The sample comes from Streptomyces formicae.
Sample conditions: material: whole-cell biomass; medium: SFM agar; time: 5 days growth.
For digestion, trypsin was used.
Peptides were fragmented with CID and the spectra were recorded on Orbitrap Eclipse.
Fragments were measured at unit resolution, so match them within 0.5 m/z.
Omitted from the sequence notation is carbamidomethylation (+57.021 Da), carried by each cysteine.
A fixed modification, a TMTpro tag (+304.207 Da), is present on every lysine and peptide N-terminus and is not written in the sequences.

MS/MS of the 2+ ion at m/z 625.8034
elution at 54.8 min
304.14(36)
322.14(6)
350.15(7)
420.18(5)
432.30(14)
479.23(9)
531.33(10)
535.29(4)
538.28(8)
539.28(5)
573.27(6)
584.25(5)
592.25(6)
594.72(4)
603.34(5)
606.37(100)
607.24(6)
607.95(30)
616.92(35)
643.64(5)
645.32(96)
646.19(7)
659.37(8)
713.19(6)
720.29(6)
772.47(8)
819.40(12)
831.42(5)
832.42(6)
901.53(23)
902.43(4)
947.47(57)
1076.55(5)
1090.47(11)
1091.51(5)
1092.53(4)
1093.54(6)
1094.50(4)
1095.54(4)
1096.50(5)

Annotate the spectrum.
304.14 y2, 531.33 y4-NH3, 606.37 b2, 607.24 b2+i, 616.92 prec-H2O^2, 645.32 y5, 646.19 y5+i, 832.42 b4, 947.47 b5, 1076.55 b6

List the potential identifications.
* WDPEDER [98%]

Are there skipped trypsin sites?
Count: 0.

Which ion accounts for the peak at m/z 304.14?
Peak at m/z 304.14, assigned y2: the last 2 residues (ER), charge 1+.

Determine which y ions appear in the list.
y2 and y5.